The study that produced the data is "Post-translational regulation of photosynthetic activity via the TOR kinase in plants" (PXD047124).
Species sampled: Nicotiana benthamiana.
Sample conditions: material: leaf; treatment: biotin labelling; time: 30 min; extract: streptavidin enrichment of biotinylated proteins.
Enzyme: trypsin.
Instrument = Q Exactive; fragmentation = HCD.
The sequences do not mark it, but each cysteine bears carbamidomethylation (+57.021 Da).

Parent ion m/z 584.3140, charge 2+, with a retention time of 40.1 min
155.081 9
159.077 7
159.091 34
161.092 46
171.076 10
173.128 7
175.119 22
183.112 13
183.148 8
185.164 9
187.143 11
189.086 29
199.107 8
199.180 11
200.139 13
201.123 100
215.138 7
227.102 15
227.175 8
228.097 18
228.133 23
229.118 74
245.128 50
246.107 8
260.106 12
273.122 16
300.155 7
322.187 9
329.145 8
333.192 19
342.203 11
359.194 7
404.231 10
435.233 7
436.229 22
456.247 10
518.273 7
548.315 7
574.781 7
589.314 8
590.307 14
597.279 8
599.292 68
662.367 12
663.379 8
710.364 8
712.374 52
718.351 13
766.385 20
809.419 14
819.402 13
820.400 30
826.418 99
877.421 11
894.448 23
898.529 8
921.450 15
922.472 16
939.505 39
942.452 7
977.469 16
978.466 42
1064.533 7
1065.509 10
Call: DLLNIYNFR (almost certain)
Chemical formula: C54H82N14O15; Monoisotopic mass: 1166.6084 Da; Backbone bonds with an ion: 7 of 8; Neutral mass: 1166.613 Da; Order taken from the database: D1-L2
Assignments: 175.119 = y1, 199.180 = int(LL-CO), 200.139 = int(LN-CO), 201.123 = a2, 227.175 = int(LL), 228.133 = int(LN), 229.118 = b2, 322.187 = y2, 342.203 = b3, 436.229 = y3, 456.247 = b4, 599.292 = y4, 712.374 = y5, 826.418 = y6, 922.472 = y7-NH3, 939.505 = y7